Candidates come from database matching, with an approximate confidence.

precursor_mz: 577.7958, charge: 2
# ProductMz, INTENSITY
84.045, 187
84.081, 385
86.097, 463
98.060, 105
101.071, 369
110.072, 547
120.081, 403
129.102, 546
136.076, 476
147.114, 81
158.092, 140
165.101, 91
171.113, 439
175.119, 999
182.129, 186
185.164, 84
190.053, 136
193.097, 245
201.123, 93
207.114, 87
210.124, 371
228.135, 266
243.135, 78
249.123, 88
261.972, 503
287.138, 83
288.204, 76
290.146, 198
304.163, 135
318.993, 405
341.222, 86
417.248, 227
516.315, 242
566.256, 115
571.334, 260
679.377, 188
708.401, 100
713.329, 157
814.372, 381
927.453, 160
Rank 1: (+42.01)-GKITFFEDR (99%)
PTMs: acetylation on the N-terminus; Calculated monoisotopic mass: 1153.5768 Da; Mass error: +0.2 ppm; Backbone bonds with an ion: 6 of 8; Order taken from the database: G1-K2, F6-E7
Matched peaks:
m/z 84.05: immonium E-H2O
m/z 84.08: immonium K-NH3
m/z 86.10: immonium L/I
m/z 120.08: immonium F
m/z 158.09: y1-NH3
m/z 175.12: y1
m/z 210.12: b2-H2O
m/z 228.14: b2
m/z 290.15: y2
m/z 341.22: b3
m/z 566.26: y4
m/z 713.33: y5
m/z 814.37: y6
m/z 927.45: y7

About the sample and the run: Sample from Mus musculus. The study asks how diabetes changes the retinal proteome and O-glycoproteome in mice. Retinas from streptozotocin-induced diabetic and vehicle-treated control mice were taken 12 weeks after injection and analysed by global GeLC-MS/MS proteomics, with a separate O-glycan enriched workflow. Conditions of this sample: strain: C57BL/6J; material: retina; extract: global proteome (no glycan enrichment). Proteins were proteolysed with trypsin. The spectra come from LTQ Orbitrap Velos, and fragmentation was by HCD.